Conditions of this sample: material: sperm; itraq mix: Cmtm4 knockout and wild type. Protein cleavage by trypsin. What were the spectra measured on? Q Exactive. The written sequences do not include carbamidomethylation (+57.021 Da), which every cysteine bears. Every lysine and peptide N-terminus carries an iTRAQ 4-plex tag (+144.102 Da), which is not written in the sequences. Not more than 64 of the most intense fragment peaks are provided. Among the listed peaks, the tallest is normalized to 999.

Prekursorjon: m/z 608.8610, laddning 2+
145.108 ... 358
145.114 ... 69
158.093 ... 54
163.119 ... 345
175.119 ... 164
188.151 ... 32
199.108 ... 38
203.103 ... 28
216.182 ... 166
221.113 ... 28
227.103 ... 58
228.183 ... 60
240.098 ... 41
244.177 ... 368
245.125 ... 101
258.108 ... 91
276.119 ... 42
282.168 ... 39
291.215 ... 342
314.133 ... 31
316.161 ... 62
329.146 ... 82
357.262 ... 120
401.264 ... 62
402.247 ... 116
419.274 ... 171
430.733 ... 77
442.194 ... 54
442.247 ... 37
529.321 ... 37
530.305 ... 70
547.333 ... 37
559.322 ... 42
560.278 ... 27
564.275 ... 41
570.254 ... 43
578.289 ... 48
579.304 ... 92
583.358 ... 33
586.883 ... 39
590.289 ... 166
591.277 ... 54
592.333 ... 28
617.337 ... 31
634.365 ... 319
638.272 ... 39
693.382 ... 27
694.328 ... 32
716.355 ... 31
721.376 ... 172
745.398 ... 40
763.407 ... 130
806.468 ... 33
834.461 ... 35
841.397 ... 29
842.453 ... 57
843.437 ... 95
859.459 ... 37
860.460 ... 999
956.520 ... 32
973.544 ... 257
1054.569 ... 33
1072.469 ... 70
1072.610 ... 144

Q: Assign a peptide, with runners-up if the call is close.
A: VLPESQQK
Certainty: high

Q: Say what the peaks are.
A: whole tag = 145.108, int. PE-CO = 199.108, a1 = 216.182, int. PE = 227.103, b1 = 244.177, y1 = 291.215, int. PES = 314.133, b2 = 357.262, y2-H2O = 401.264, y2-NH3 = 402.247, y2 = 419.274, y6²⁺ = 430.733, int. PESQ = 442.194, y3-H2O = 529.321, y3-NH3 = 530.305, y3 = 547.333, int. PESQQ = 570.254, b4 = 583.358, y4-NH3 = 617.337, y4 = 634.365, y5-H2O = 745.398, y5 = 763.407, y6-H2O = 842.453, y6-NH3 = 843.437, y6 = 860.460, y7-NH3 = 956.520, y7 = 973.544

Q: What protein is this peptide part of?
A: Ectonucleoside triphosphate diphosphohydrolase 4 (Entpd4, Q9DBT4), residues 184 to 191 (shared; other genes: 2).

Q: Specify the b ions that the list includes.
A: b1, b2 and b4.

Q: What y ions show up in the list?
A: y1, y2, y3, y4, y5, y6 and y7.